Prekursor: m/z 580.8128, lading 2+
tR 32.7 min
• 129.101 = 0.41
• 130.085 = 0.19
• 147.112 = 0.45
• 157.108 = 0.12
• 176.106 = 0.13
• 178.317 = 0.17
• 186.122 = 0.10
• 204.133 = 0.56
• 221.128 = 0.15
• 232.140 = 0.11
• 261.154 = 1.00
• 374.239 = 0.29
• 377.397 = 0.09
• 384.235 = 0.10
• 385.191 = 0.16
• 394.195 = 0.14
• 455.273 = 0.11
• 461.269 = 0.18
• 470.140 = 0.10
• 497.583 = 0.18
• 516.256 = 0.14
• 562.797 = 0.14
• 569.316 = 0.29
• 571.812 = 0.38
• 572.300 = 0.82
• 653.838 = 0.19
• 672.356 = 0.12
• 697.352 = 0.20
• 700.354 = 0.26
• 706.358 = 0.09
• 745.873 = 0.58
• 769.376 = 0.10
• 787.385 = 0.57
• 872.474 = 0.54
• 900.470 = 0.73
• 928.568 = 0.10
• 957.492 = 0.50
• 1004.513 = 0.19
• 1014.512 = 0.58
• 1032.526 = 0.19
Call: RNIANMSLGGK
How sure: 0.99
Modifications: none | Mass error: -1.8 ppm | Cleavages seen: 9 of 10 | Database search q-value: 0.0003
Peak labels:
- y1+, 147.11
- y2+, 204.13
- y3+, 261.15
- y4+, 374.24
- y5+, 461.27
- y7+, 706.36
- y10+, 1004.51
- b3+, 384.24
- b4+, 455.27
- b5+, 569.32
- b6+, 700.35
- b7+, 787.39
- b7++, 394.20
- b8+, 900.47
- b9+, 957.49
- b10+, 1014.51
- y1-H2O+, 129.10
- y1-NH3+, 130.09
- y2-H2O+, 186.12
- y9-H2O+, 872.47
- b7-H2O+, 769.38
- b7-H2O++, 385.19
- a6+, 672.36
- precursor-H2O++, 571.81
- precursor-NH3++, 572.30

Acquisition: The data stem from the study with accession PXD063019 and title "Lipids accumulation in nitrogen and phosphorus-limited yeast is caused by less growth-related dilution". The study's record names Yarrowia lipolytica and Rhodotorula toruloides. Sample details: strain: IFO0880; material: cells; method: label-free data-dependent acquisition, Orbitrap Fusion Lumos. Proteins were subjected to digestion with trypsin. The method of fragmentation was HCD.